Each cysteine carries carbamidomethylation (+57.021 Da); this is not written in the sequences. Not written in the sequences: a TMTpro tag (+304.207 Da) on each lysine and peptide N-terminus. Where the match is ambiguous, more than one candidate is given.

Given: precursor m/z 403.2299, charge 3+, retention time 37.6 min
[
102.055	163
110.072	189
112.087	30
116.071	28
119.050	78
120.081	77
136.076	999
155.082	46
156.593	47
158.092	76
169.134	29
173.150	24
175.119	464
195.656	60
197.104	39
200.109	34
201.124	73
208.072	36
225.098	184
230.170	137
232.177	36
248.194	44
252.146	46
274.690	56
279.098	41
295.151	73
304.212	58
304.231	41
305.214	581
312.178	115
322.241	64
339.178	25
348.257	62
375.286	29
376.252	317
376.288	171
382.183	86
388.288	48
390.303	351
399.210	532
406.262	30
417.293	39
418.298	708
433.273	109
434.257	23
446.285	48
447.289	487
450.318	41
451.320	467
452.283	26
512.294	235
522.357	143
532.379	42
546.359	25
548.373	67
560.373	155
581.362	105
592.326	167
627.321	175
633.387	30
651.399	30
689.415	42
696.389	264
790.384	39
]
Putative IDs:
1. IYDISHR | 99%
Elemental formula: C48[13C]7H87N13[15N]2O15
Theoretical neutral mass: 1206.6682 Da
Precursor error: -0.2 ppm
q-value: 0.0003
Precursor neutral mass: 1206.668 Da
Order taken from the database: none
Explained peaks: 136.076 Y immonium | 418.298 b1 | 305.214 tag ion | 399.210 y3 | 175.119 y1 | 390.303 a1 | 696.389 b3 | 512.294 y4 | 110.072 H immonium | 225.098 internal SH | 627.321 y5 | 312.178 y2 | 581.362 b2 | 382.183 y3-NH3 | 158.092 y1-NH3 | 201.124 internal IS | 295.151 y2-NH3 | 156.593 y2++ | 279.098 internal YD | 197.104 internal SH-CO | 790.384 y6 | 200.109 y3++ | 112.087 R-NH3 immonium

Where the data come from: Source organism: Arabidopsis thaliana. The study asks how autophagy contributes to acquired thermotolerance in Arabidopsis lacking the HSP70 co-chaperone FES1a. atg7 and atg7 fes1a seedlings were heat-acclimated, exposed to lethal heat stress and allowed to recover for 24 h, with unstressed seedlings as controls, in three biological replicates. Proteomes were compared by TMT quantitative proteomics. Conditions of this sample: material: seedlings; medium: MS solid medium. Digest: trypsin. Spectra were acquired by HCD fragmentation; the instrument was Q Exactive HF.